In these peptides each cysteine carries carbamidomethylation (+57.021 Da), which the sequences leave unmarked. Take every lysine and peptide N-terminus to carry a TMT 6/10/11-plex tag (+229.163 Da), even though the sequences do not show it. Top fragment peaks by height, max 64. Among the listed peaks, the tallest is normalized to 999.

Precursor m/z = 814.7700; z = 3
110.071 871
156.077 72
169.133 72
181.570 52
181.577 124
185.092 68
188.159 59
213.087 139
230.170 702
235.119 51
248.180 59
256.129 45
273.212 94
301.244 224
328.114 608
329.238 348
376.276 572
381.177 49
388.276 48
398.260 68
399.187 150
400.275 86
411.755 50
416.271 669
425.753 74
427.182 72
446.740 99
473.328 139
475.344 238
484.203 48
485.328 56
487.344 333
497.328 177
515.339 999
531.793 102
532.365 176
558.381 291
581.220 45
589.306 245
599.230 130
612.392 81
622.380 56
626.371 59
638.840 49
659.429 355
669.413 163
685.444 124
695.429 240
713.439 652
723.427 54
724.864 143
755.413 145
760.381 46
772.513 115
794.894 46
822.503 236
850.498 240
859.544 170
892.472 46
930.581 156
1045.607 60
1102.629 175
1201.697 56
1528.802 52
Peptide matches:
1) VSVPTHPDDVGDASLTM[+15.9949]VK (0.99)
Mods: oxidation on M17 | Elemental formula: C100[13C]8H178N24[15N]2O35S | Precursor error: +0.2 ppm | Explained intensity: 85% | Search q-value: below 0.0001 | Source protein: Versican core protein (Vcan, Q62059) | Organism: Mus musculus | Precursor neutral mass: 2441.288 Da
Marked peaks: b3 = 515.339, H immonium = 110.071, whole tag = 230.170, b2 = 416.271, b5 = 713.439, internal PDD = 328.114, y1 = 376.276, y4-CH4SO = 659.429, b1 = 329.238, a3 = 487.344, y3-CH4SO = 558.381, b9(2+) = 589.306, b6 = 850.498, b5-H2O = 695.429, y2 = 475.344, a6 = 822.503, a1 = 301.244, b3-H2O = 497.328, y9-CH4SO = 1102.629, y6-CH4SO = 859.544, y7-CH4SO = 930.581, b12(2+) = 724.864, internal PD = 213.087, internal PDDVGD = 599.230, a5 = 685.444, y5-CH4SO = 772.513, b8(2+) = 531.793, b4 = 612.392, b6(2+) = 425.753, internal PDDV = 427.182, b2-H2O = 398.260, internal PD-CO = 185.092, y8-CH4SO = 1045.607, y10-CH4SO = 1201.697, y3 = 622.380, y4 = 723.427, y13-CH4SO = 1528.802, internal HP = 235.119, b10(2+) = 638.840, a2 = 388.276, internal PDDVG = 484.203, b14-H2O(2+) = 794.894, b13(2+) = 760.381

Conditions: Sample species: Mus musculus. Sample details: strain: C57BL/6J background; material: hippocampus; time: postnatal day 20; extract: total proteome (phospho-enrichment flow-through), high-pH reversed-phase fraction; tmt mix: 5 control and 5 Ndr1/2 double knockout hippocampi; fraction: high-pH fraction 4. Digest: trypsin. Note that the data were acquired on Orbitrap Eclipse with HCD fragmentation.